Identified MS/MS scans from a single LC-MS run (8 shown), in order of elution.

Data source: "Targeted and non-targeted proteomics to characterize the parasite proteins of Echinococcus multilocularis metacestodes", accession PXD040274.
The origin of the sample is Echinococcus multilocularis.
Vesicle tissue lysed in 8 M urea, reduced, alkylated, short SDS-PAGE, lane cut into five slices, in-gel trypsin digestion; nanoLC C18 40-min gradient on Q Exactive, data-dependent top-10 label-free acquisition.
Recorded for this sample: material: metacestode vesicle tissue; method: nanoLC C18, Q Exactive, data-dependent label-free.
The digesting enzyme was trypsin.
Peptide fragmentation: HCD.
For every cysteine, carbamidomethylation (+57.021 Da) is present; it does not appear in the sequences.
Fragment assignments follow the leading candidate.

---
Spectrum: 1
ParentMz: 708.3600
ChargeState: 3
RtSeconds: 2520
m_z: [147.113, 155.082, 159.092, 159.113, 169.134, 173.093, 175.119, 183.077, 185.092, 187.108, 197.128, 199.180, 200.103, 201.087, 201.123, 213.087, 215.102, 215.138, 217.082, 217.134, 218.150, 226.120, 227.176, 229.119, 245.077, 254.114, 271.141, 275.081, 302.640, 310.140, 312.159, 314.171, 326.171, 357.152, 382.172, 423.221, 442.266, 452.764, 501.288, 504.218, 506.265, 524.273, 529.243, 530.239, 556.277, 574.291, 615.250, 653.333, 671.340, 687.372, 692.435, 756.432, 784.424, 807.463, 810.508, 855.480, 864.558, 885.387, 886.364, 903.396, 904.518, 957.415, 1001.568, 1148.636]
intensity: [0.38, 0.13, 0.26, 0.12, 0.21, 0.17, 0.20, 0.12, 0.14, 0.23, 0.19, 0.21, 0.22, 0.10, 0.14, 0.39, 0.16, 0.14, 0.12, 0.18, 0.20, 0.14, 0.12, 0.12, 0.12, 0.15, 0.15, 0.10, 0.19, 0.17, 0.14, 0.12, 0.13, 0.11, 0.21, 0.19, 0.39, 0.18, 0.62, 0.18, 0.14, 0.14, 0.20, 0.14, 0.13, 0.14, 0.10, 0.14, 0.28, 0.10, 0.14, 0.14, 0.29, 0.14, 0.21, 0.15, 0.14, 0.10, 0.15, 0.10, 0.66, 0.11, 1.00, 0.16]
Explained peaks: 147.11 = y1, 218.15 = y2, 692.44 = y6, 807.46 = y7, 904.52 = y8, 452.76 = y8(2+), 1001.57 = y9, 501.29 = y9(2+), 1148.64 = y10, 201.09 = b2, 903.40 = b9, 201.12 = y2-NH3, 183.08 = b2-H2O, 254.11 = b3-H2O, 382.17 = b4-H2O, 529.24 = b5-H2O, 885.39 = b9-H2O, 886.36 = b9-NH3, 957.42 = b10-NH3, 173.09 = a2, 185.09 = int PD-CO, 197.13 = int LT-H2O, 200.10 = int AQ, 213.09 = int PD, 215.14 = int LT, 229.12 = int DL, 271.14 = int AAQ, 310.14 = int PPD, 326.17 = int PDL, 357.15 = int ANNG, 423.22 = int PPDL, 524.27 = int PPDLT, 574.29 = int PDLTF, 671.34 = int PPDLTF, 687.37 = int PDLTFI
Candidate: EAAQFANNGAFPPDLTFIAK via the M+1 peak (90%)

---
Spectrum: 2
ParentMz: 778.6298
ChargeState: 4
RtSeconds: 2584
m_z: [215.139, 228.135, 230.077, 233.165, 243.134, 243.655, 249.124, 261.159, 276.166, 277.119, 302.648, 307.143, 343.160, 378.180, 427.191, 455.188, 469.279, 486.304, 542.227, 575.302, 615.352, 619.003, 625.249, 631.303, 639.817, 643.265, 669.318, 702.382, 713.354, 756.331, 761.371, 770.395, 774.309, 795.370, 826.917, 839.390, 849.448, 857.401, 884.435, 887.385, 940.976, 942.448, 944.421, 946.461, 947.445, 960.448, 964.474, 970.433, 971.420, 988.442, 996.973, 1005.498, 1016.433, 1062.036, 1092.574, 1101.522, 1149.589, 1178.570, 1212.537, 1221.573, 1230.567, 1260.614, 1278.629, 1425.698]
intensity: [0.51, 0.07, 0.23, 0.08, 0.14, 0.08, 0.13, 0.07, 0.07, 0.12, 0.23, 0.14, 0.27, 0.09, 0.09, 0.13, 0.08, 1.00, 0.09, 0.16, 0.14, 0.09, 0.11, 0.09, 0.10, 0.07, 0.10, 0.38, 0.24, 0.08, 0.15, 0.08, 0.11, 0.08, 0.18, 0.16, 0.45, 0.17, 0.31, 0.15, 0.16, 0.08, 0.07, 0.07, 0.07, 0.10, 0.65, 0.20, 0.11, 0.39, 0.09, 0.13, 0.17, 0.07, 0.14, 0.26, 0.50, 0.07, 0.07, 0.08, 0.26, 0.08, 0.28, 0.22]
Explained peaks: 276.17 = y2, 486.30 = y4, 243.66 = y4(2+), 615.35 = y5, 702.38 = y6, 849.45 = y7, 964.47 = y8, 1092.57 = y9, 1149.59 = y10, 575.30 = y10(2+), 1278.63 = y11, 639.82 = y11(2+), 1425.70 = y12, 713.35 = y12(2+), 826.92 = y14(2+), 884.44 = y15(2+), 940.98 = y16(2+), 1005.50 = y17(2+), 1062.04 = y18(2+), 215.14 = b2, 669.32 = b6, 857.40 = b8, 988.44 = b9, 1101.52 = b10, 1230.57 = b11, 469.28 = y4-NH3, 946.46 = y8-H2O, 947.45 = y8-NH3, 1260.61 = y11-H2O, 631.30 = y11-NH3(2+), 996.97 = y17-NH3(2+), 839.39 = b8-H2O, 970.43 = b9-H2O, 960.45 = a9, 228.14 = int NL, 230.08 = int DN, 233.17 = int LF-CO, 243.13 = int IE, 249.12 = int FE-CO, 261.16 = int LF, 277.12 = int FE, 343.16 = int IDN, 455.19 = int STEH
Candidate: TLSTEHSTMIEIDNLFEGKDFSEPLTR via the M+1 peak (99%)

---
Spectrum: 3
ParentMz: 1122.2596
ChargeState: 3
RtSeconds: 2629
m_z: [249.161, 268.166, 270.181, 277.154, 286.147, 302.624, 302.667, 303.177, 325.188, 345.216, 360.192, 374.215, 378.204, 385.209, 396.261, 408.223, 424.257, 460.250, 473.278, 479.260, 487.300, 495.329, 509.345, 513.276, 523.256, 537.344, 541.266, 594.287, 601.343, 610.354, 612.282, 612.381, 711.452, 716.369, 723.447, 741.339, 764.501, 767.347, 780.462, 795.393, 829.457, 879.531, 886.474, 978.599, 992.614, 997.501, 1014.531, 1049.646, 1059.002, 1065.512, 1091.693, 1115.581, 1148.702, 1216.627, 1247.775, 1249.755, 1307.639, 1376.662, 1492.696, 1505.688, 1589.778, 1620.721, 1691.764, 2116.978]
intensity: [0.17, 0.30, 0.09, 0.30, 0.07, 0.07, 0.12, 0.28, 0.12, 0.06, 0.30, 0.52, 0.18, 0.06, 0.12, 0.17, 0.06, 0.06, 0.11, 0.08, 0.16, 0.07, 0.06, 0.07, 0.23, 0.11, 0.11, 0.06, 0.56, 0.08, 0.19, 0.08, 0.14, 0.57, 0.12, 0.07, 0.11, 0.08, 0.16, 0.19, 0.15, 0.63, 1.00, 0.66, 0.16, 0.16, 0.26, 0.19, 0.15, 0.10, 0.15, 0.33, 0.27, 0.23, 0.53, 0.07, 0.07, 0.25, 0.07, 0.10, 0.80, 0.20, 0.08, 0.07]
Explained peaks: 303.18 = y2, 374.22 = y3, 487.30 = y4, 601.34 = y5, 716.37 = y6, 829.46 = y7, 886.47 = y8, 1014.53 = y9, 1115.58 = y10, 1216.63 = y11, 1376.66 = y12, 1505.69 = y13, 1620.72 = y14, 1691.76 = y15, 2116.98 = y20, 1059.00 = y20(2+), 270.18 = b3, 424.26 = b5, 537.34 = b6, 764.50 = b8, 879.53 = b9, 992.61 = b10, 1049.65 = b11, 1148.70 = b12, 1247.78 = b13, 286.15 = y2-NH3, 997.50 = y9-NH3, 396.26 = a5, 509.35 = a6, 268.17 = int LPG, 325.19 = int PLGG, 385.21 = int VDLG, 495.33 = int PGIKV, 610.35 = int PGIKVD
Candidate: GVLPGIKVDLGVVPLGGTADECTTQGLDNLAQR via the M+1 peak (99%)

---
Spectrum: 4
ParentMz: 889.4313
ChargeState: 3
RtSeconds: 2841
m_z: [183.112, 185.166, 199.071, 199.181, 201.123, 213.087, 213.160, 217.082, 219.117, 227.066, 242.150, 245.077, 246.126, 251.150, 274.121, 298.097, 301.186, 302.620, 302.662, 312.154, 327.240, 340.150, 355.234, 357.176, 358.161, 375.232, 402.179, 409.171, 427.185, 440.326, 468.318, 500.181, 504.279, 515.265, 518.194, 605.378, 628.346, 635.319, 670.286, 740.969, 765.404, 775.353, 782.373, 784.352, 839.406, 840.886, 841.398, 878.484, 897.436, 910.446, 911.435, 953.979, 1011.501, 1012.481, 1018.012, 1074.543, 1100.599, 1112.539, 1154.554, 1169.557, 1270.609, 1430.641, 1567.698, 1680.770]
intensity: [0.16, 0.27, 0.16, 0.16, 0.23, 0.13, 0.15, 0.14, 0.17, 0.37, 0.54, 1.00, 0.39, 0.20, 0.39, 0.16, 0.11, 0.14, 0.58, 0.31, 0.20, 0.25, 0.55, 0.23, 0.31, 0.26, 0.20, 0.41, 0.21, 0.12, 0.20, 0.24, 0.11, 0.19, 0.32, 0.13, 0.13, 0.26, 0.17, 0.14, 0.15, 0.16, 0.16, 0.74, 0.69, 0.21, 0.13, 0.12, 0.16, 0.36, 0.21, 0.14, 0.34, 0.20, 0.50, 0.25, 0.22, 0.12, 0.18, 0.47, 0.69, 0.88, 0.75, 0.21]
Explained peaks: 375.23 = y3, 504.28 = y4, 635.32 = y5, 839.41 = y7, 910.45 = y8, 1011.50 = y9, 1112.54 = y10, 1169.56 = y11, 1270.61 = y12, 1430.64 = y13, 1567.70 = y14, 784.35 = y14(2+), 1680.77 = y15, 840.89 = y15(2+), 897.44 = y16(2+), 953.98 = y17(2+), 1018.01 = y19(2+), 1074.54 = y20(2+), 1154.55 = y21(2+), 245.08 = b2, 358.16 = b3, 518.19 = b4, 775.35 = y14-H2O(2+), 227.07 = b2-H2O, 340.15 = b3-H2O, 500.18 = b4-H2O, 670.29 = b6-H2O, 217.08 = a2, 183.11 = int SL-H2O, 201.12 = int SL, 242.15 = int LGA, 246.13 = int IC-CO, 251.15 = int IH, 274.12 = int IC, 298.10 = int HC, 355.23 = int LGAI, 402.18 = int CLGA
Candidate: EDICLGAILIHCTGTTAGFMESLR via the M+1 peak (99%)

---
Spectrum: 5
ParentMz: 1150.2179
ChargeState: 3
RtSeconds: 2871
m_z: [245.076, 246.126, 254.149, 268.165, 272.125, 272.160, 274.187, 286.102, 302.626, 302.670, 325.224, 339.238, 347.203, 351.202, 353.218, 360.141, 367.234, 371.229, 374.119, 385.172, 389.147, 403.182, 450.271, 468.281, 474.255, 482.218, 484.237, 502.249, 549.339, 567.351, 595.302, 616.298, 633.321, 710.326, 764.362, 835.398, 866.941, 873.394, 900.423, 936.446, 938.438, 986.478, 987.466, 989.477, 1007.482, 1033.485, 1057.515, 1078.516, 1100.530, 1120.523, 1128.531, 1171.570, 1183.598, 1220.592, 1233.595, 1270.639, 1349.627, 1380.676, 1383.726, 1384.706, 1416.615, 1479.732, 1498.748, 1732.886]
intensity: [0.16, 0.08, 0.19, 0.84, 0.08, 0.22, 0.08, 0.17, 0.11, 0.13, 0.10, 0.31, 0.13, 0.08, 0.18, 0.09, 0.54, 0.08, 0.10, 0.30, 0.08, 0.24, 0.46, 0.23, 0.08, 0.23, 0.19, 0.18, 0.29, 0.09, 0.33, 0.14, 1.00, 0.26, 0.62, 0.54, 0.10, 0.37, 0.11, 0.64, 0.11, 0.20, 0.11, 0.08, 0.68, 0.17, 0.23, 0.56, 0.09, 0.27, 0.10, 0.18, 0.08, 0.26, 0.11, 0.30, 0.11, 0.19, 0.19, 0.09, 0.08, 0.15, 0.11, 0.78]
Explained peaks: 274.19 = y2, 633.32 = y5, 764.36 = y6, 835.40 = y7, 936.45 = y8, 1007.48 = y9, 1078.52 = y10, 1220.59 = y12, 1349.63 = y13, 272.16 = b3, 371.23 = b4, 1100.53 = b10, 1171.57 = b11, 1270.64 = b12, 1383.73 = b13, 1498.75 = b14, 616.30 = y5-NH3, 989.48 = y9-H2O, 254.15 = b3-H2O, 353.22 = b4-H2O, 245.08 = int DE, 272.13 = int AEA, 360.14 = int MPM, 374.12 = int DEE
Candidate: SLAVSDVYHQAVIDVDEEGAEAAAATAMPMMVR via the M+1 peak (99%)

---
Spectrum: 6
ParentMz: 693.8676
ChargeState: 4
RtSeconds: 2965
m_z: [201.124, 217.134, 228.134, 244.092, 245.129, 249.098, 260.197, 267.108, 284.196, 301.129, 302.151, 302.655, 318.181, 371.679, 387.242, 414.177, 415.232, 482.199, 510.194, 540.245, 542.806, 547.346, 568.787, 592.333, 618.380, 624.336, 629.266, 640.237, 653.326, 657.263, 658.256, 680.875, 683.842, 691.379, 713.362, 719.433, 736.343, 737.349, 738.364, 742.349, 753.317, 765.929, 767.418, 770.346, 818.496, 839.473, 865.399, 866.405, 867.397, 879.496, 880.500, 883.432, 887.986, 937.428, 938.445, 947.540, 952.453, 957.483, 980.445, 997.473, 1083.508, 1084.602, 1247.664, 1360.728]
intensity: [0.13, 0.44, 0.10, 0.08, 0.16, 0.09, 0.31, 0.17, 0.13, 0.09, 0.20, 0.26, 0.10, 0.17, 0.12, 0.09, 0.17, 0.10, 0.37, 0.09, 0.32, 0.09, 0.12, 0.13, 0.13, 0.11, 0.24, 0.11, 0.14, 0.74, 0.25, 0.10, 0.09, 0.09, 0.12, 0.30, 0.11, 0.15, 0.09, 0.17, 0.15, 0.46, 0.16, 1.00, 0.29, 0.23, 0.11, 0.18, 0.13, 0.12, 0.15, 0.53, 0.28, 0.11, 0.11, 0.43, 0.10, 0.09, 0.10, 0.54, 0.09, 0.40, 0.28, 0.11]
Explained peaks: 260.20 = y2, 547.35 = y5, 618.38 = y6, 719.43 = y7, 818.50 = y8, 947.54 = y9, 1084.60 = y10, 542.81 = y10(2+), 1247.66 = y11, 624.34 = y11(2+), 680.88 = y12(2+), 765.93 = y14(2+), 839.47 = y15(2+), 887.99 = y16(2+), 592.33 = y16(3+), 244.09 = b2, 510.19 = b4, 657.26 = b5, 770.35 = b6, 883.43 = b7, 997.47 = b8, 640.24 = b5-NH3, 753.32 = b6-NH3, 866.41 = b7-NH3, 980.45 = b8-NH3, 482.20 = a4, 629.27 = a5, 742.35 = a6, 201.12 = int VT, 217.13 = int PF-CO, 228.13 = int IN, 245.13 = int PF, 249.10 = int EH-H2O, 267.11 = int EH, 284.20 = int GLL, 301.13 = int YH, 302.15 = int PFG, 318.18 = int FGL, 414.18 = int EHF, 415.23 = int PFGL, 691.38 = int PFGLLY
Candidate: NEEHFLINPFGLLYHEVTASSLIK via the M+1 peak (99%)

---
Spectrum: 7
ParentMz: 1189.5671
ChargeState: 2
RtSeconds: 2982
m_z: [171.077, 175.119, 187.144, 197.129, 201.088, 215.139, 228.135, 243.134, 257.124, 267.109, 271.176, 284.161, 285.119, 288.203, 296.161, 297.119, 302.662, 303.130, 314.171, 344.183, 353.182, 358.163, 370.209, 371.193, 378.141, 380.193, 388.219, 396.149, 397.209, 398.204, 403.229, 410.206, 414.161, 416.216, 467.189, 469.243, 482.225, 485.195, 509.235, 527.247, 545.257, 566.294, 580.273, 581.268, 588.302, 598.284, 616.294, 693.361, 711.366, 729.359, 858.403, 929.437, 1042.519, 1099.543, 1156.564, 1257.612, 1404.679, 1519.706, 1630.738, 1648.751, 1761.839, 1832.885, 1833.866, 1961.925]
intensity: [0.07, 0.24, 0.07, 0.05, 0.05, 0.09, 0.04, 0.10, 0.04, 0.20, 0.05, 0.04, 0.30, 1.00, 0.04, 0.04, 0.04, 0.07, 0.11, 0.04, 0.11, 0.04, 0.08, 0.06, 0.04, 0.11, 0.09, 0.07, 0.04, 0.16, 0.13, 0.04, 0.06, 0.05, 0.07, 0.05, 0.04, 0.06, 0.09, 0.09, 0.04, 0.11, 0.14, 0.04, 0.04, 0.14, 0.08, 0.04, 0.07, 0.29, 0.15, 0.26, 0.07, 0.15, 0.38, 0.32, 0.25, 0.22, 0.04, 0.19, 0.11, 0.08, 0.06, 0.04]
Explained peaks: 175.12 = y1, 288.20 = y2, 403.23 = y3, 566.29 = y4, 729.36 = y5, 858.40 = y6, 929.44 = y7, 1042.52 = y8, 1099.54 = y9, 1156.56 = y10, 1257.61 = y11, 1404.68 = y12, 1761.84 = y15, 1832.89 = y16, 1961.93 = y17, 303.13 = b4, 416.22 = b5, 545.26 = b6, 616.29 = b7, 271.18 = y2-NH3, 285.12 = b4-H2O, 398.20 = b5-H2O, 527.25 = b6-H2O, 598.28 = b7-H2O, 711.37 = b8-H2O, 388.22 = a5, 588.30 = a7, 187.14 = int TI-CO, 197.13 = int TI-H2O, 201.09 = int EA, 215.14 = int TI, 228.14 = int GGL, 243.13 = int IE, 296.16 = int IEA-H2O, 314.17 = int IEA, 344.18 = int TIE, 358.16 = int LED, 371.19 = int GLAE
Candidate: GGSTIEALEDFTGGLAEYYDLR via the M+1 peak (99%)

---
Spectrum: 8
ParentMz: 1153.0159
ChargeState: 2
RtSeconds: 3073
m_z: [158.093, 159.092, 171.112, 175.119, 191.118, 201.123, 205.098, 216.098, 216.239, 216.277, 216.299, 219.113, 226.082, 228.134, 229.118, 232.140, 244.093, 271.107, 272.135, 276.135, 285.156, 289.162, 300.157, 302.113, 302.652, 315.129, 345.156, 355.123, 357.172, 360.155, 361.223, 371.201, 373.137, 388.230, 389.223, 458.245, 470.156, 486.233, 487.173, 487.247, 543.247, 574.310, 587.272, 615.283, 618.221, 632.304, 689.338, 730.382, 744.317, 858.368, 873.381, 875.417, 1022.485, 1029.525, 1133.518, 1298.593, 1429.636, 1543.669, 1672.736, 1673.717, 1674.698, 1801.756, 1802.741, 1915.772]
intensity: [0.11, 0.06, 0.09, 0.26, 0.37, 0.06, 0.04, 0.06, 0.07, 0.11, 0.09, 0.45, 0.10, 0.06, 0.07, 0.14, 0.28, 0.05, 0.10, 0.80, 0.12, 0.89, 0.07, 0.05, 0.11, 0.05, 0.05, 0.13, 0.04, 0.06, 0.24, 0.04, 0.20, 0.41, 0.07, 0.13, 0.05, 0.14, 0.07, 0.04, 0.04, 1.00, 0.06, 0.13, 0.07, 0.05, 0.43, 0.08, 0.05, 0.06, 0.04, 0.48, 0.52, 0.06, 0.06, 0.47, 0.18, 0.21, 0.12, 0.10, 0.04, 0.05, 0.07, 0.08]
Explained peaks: 175.12 = y1, 232.14 = y2, 289.16 = y3, 388.23 = y4, 574.31 = y5, 689.34 = y6, 875.42 = y7, 1022.49 = y8, 1298.59 = y10, 1543.67 = y12, 1672.74 = y13, 1801.76 = y14, 219.11 = b2, 276.14 = b3, 389.22 = b4, 632.30 = b6, 158.09 = y1-NH3, 272.14 = y3-NH3, 1133.52 = y9-H2O, 486.23 = b5-NH3, 615.28 = b6-NH3, 744.32 = b7-NH3, 858.37 = b8-NH3, 191.12 = a2, 361.22 = a4, 171.11 = int GI, 205.10 = int FG, 216.10 = int NE-CO, 226.08 = int NE-H2O, 228.13 = int IN, 244.09 = int NE, 285.16 = int GIN, 302.11 = int WD, 355.12 = int NEE-H2O, 373.14 = int NEE, 159.09 = W immonium
Candidate: AFGINEENMFEFWDWVGGR via the M+1 peak (99%)